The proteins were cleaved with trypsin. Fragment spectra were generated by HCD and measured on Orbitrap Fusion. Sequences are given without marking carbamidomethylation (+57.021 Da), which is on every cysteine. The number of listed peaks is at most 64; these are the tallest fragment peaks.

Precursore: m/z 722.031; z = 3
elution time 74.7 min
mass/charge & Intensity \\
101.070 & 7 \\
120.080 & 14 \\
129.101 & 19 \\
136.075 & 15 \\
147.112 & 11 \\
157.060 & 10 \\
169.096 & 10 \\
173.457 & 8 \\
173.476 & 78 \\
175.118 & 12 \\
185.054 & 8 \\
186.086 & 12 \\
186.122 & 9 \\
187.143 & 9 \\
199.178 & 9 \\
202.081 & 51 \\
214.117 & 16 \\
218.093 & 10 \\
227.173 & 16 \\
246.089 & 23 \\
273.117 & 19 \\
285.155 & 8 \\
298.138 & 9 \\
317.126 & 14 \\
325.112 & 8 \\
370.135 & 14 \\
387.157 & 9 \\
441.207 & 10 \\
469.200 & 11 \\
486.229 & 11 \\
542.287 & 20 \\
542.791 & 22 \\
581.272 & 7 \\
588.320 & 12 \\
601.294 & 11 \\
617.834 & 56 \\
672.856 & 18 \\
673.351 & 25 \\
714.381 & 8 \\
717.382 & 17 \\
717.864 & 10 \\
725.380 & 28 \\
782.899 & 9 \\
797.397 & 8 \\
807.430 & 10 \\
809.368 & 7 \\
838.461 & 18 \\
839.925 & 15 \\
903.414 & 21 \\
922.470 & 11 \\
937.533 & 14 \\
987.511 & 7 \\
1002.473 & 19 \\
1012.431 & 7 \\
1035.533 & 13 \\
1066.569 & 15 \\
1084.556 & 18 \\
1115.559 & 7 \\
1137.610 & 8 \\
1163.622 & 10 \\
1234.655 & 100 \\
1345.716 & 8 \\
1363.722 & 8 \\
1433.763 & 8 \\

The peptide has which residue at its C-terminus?
R (arginine).

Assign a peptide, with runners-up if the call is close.
SNANVNMAQPAEVIHNWIR
Est. probability: 0.99

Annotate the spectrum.
101.070 Imm-Q; 169.096 int(PA); 175.118 y1; 185.054 b2-NH3; 186.086 int(NA); 186.122 int(NV-CO); 202.081 b2; 214.117 int(NV); 218.093 int(NM-CO); 246.089 int(NM); 273.117 b3; 285.155 int(ANV); 298.138 int(PAE); 317.126 int(NMA); 370.135 b4-NH3; 387.157 b4; 469.200 b5-NH3; 486.229 b5; 588.320 y4; 617.834 y10(2+); 672.856 y11-H2O(2+); 673.351 y11-NH3(2+); 717.382 y12(2+); 725.380 y5; 782.899 y13(2+); 838.461 y6; 839.925 y14(2+); 937.533 y7; 1066.569 y8; 1137.610 y9; 1234.655 y10; 1433.763 y12

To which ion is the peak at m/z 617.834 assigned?
m/z 617.834 is labelled y10(2+), which refers to the last 10 residues (PAEVIHNWIR), charge 2+.

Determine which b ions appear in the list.
b2, b3, b4 and b5.

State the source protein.
formyltetrahydrofolate dehydrogenase (H4Q32_021830, A0ABQ8MRQ3), residues 249 to 267.

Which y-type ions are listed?
y1, y4, y5, y6, y7, y8, y9, y10, y12, y13 and y14.